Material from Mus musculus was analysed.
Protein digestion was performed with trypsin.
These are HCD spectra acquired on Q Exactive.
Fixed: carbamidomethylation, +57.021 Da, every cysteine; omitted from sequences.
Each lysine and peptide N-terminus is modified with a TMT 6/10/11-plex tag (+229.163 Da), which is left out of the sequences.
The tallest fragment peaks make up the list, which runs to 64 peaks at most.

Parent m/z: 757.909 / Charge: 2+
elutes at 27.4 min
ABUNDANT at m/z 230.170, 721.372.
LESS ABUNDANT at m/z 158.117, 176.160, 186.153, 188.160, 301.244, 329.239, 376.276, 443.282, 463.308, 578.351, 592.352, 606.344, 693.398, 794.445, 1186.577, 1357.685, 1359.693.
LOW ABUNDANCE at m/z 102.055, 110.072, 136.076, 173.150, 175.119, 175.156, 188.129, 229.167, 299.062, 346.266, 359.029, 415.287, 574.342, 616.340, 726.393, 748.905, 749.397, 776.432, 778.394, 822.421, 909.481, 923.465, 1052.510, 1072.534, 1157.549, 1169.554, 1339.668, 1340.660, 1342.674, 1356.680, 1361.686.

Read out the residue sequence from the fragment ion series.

Neutral mass 1513.803 Da (precursor m/z 757.909, 2+).

Beginning at water plus a proton (19.018), read the y ions from the C-terminus:
y1 376.276: +357.258 = K(+229.16)
y2 463.308: +87.032 = S
y3 592.352: +129.044 = E
y4 693.398: +101.046 = T
y5 794.445: +101.047 = T
y6 909.481: +115.036 = D
y7 1072.534: +163.053 = Y
y8 1186.577: +114.043 = N
Delta mass, final y ion to intact peptide (MH+): 328.23 = V with the terminal +229.16

b ladder, starting at 1.007 for a proton, read from the N-terminus:
b1 329.239: +328.232 = V with the terminal +229.16
b2 443.282: +114.043 = N
b3 606.344: +163.062 = Y
b4 721.372: +115.028 = D
b5 822.421: +101.049 = T
b6 923.465: +101.044 = T
b7 1052.510: +129.045 = E
End of the b ladder to MH+ - H2O: 444.29 = maybe K(+229.16) + S; order not shown

Sequence matched: VNYDTTESK (theoretical mass 1513.803 Da).

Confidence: almost certain
Ion assignments: tag ion at 230.170 | b4 at 721.372 | b1 at 329.239 | y2 at 463.308 | a1 at 301.244 | b2 at 443.282 | y1 at 376.276 | y5 at 794.445 | a3 at 578.351 | y8 at 1186.577 | y3 at 592.352 | y4 at 693.398 | b3 at 606.344 | y6 at 909.481 | p-NH3++ at 749.397 | imm. Y at 136.076 | y7 at 1072.534 | b7 at 1052.510 | a2 at 415.287 | imm. E at 102.055 | b6 at 923.465 | b5 at 822.421 | y3-H2O at 574.342 | y8-NH3 at 1169.554 | y5-H2O at 776.432 | p-H2O++ at 748.905